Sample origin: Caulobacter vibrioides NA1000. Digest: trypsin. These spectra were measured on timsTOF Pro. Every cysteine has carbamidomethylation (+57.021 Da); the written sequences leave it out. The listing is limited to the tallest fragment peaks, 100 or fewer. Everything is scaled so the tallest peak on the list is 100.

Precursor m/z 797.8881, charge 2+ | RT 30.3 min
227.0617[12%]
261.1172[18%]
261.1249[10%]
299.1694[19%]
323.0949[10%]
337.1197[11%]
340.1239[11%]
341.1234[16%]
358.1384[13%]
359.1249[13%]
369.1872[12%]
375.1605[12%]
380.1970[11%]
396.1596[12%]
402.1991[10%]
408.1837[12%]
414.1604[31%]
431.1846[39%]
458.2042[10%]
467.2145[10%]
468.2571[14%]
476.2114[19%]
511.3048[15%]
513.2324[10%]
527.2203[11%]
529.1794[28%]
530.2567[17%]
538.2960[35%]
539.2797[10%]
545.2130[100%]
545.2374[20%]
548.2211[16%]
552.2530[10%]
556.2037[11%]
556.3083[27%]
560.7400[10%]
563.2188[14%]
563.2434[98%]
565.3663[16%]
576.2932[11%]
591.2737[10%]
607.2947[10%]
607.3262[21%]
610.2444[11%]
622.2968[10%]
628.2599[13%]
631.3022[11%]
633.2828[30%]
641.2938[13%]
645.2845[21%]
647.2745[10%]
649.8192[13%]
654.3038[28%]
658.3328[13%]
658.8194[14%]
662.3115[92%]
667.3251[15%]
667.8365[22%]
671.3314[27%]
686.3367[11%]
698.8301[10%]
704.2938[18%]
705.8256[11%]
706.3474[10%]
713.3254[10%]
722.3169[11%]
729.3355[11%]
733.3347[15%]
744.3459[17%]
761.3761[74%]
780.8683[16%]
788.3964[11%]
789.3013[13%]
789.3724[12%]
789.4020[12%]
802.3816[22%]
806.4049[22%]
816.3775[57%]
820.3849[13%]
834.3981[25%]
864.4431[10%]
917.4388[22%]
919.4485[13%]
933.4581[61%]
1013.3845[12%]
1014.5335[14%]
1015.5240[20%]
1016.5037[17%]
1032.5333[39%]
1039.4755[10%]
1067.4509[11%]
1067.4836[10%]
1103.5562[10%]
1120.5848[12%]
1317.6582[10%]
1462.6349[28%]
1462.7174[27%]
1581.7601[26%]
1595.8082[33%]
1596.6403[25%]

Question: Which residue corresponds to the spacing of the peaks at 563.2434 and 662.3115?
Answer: Measured gap 99.0681 versus residue mass 99.0684: a match to valine (V).

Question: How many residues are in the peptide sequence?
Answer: Residue count: 15.

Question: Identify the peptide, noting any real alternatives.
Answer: LANGSIDYVVSTNQN
Confidence in the match: 99%

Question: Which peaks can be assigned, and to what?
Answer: 261.1172 is y2 | 299.1694 is b3 | 358.1384 is y3-NH3 | 375.1605 is y3 | 402.1991 is internal VSTN | 431.1846 is internal STNQ | 458.2042 is y4-H2O | 476.2114 is y4 | 538.2960 is b6-H2O | 539.2797 is b6-NH3 | 545.2374 is y5-H2O | 556.3083 is b6 | 563.2434 is y5 | 645.2845 is y6-NH3 | 654.3038 is b7-NH3 | 662.3115 is y6 | 671.3314 is b7 | 744.3459 is y7-NH3 | 761.3761 is y7 | 789.3724 is precursor-NH3(2+) | 806.4049 is a8 | 816.3775 is b8-H2O | 834.3981 is b8 | 933.4581 is b9 | 1014.5335 is b10-H2O | 1015.5240 is b10-NH3 | 1032.5333 is b10 | 1039.4755 is y9 | 1317.6582 is b13-NH3 | 1462.7174 is b14

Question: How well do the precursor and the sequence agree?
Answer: Error -1.1 ppm vs. calculated m/z 797.8890.

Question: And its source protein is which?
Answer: TonB-dependent receptor (CCNA_02910, A0A0H3CBS1), residues 787 to 801.

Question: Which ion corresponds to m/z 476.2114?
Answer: The signal at m/z 476.2114 is annotated y4: the last 4 residues (TNQN), charge 1+.

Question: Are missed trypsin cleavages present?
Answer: No, none.